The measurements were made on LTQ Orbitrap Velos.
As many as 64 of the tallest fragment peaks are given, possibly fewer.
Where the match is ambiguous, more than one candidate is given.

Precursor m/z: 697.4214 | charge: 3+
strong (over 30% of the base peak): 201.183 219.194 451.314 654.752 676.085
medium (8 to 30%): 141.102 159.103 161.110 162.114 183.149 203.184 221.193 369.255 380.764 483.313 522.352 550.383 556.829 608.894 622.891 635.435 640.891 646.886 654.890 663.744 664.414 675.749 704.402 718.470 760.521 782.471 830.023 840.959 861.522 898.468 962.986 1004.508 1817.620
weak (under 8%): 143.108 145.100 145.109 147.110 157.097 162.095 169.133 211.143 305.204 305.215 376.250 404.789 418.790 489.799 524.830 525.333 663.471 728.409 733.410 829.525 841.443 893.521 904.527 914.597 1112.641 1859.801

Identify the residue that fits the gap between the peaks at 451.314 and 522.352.
Subtraction gives 71.038, which matches the residue mass of alanine (A) (71.037).

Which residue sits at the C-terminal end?
That is lysine (K).

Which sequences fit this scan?
1. (+304.21)-K(+304.21)VEM(+15.99)PVM(+15.99)IAK(+304.21)	confident, 99%

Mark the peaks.
676.085 = precursor-CH4SO³⁺ | 451.314 = y1 | 483.313 = b3²⁺ | 556.829 = b4²⁺ | 654.890 = b6²⁺ | 522.352 = y2 | 718.470 = y4-CH4SO | 635.435 = y3 | 369.255 = b1²⁺ | 782.471 = y4 | 728.409 = b7²⁺ | 914.597 = y6-CH4SO | 305.215 = tag ion | 489.799 = y6²⁺ | 418.790 = b2²⁺ | 1112.641 = b4

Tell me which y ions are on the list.
y1, y2, y3, y4 and y6.

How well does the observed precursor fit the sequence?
+0.8 ppm, based on a calculated m/z of 697.4209.